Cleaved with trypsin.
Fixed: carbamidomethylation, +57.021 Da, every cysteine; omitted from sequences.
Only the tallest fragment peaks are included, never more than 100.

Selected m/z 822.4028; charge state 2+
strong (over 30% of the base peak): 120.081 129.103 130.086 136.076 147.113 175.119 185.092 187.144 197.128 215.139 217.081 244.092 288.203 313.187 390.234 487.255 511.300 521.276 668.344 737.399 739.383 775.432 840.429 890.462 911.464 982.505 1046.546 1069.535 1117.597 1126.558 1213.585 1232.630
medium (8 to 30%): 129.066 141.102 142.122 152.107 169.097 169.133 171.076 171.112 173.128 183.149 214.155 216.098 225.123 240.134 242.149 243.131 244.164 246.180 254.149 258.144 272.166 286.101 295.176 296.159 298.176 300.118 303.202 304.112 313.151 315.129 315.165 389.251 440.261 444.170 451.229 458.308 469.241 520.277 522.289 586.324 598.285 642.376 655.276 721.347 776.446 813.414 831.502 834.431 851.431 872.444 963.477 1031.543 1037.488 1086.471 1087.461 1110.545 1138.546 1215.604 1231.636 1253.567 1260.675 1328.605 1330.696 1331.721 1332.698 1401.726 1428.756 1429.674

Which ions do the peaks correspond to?
y1	147.113
y2	246.180
y3	303.202
y4	390.234
y5	521.276
y6	668.344
y7	739.383
y8	840.429
y9	911.464
y10	982.505
y11	1069.535
y12	1126.558
y13	1213.585
y14	1328.605
y15	1429.674
b2	215.139
y1-18	129.103
y1-17	130.086
b2-18	197.128
b3-18	298.176
a2	187.144
internal GSA	216.098
internal TDS-18	286.101
internal TDS	304.112
internal AATA	315.165
imm F	120.081

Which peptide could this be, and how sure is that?
#1 LTTDSGSAATAFMSGVK | secure, 99%